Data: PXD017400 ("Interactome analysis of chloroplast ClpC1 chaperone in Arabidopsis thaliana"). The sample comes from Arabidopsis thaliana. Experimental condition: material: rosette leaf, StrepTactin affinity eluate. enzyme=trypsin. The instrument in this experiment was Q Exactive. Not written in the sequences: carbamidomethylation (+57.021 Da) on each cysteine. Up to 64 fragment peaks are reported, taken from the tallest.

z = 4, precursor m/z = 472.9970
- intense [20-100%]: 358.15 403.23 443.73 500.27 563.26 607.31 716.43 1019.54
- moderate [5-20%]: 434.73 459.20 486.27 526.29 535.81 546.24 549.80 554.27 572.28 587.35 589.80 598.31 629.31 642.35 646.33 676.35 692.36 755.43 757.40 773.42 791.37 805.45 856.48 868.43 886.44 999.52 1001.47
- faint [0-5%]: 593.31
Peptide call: GHYTIGKEIVDLCLDR
Confidence: 0.99
Chemical formula: C82H133N23O26S | Precursor error: +4.0 ppm | Share of listed intensity explained: 73% | Measured neutral mass: 1887.959 Da | Order not fixed by the main ion series: G1-Y3, L14-R16
Peak annotations: b3 = 358.15, y3 = 403.23, b8-H2O++ = 434.73, b8++ = 443.73, b4 = 459.20, b9++ = 500.27, y4-NH3 = 546.24, b10++ = 549.80, b5-H2O = 554.27, y4 = 563.26, b5 = 572.28, b11-H2O++ = 598.31, b11++ = 607.31, b6 = 629.31, y5 = 676.35, b7 = 757.40, y6 = 791.37, b8-H2O = 868.43, b8 = 886.44, b9 = 999.52